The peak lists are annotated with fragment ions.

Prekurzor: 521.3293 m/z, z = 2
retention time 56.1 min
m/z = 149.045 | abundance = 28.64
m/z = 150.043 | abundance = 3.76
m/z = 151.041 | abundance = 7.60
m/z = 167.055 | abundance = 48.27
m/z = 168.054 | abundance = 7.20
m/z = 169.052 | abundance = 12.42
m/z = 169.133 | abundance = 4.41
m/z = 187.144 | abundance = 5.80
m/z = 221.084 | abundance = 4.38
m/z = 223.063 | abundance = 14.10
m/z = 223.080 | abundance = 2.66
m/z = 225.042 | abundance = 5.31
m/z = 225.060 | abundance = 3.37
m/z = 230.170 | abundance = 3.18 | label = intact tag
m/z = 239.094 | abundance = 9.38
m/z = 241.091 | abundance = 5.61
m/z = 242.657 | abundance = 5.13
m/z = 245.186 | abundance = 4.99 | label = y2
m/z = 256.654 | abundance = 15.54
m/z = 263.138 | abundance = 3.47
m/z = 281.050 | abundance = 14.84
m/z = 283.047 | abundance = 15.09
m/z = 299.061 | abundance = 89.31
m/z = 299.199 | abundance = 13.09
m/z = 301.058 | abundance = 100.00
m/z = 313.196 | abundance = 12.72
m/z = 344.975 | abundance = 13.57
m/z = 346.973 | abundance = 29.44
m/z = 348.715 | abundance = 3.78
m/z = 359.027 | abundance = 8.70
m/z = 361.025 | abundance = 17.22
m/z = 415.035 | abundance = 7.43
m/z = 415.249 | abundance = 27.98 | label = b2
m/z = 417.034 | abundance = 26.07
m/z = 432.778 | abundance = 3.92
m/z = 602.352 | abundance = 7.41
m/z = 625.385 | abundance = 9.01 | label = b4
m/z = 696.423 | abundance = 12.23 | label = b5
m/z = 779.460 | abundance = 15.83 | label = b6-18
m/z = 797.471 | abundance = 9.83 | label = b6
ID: (tmt)-ANPLATIL (75%); another sequence or form (25%)
Neutral mass: 1040.644 Da

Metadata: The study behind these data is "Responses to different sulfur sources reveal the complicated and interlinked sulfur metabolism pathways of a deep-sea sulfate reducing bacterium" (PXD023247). Organism(s): Oceanidesulfovibrio marinus. Recorded for this sample: run type: fraction series; strain: CS1; material: cells. Proteins were cut into peptides with trypsin. Mass spectrometer: Q Exactive Plus. Fragmentation method: HCD.